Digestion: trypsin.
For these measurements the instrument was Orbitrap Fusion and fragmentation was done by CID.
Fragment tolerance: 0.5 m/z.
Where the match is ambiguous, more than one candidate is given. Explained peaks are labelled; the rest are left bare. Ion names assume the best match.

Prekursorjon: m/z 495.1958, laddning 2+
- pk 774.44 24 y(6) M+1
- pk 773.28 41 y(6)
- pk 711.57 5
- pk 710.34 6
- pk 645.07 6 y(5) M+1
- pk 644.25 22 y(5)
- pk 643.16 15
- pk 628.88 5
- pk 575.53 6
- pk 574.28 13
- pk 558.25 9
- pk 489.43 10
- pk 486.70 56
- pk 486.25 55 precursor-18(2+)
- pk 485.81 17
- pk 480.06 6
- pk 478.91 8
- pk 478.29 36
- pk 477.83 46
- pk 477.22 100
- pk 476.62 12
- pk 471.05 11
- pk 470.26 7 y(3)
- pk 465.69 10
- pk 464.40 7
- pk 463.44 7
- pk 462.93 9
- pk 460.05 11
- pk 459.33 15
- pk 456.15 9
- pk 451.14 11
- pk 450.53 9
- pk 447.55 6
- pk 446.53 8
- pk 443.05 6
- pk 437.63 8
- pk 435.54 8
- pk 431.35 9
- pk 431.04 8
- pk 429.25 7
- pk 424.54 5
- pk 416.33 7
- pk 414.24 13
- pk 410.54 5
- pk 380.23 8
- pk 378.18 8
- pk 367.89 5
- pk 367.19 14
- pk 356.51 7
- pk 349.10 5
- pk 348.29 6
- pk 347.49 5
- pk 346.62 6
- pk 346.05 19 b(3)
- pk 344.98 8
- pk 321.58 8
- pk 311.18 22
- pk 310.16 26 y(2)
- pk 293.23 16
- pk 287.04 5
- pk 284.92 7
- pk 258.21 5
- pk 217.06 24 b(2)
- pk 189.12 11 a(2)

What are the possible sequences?
TDESSC(cam)YK
Reliability: 98%

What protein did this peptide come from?
ShKT domain-containing protein (AB1Y20_022874, A0AB34JDC8), residues 91 to 98.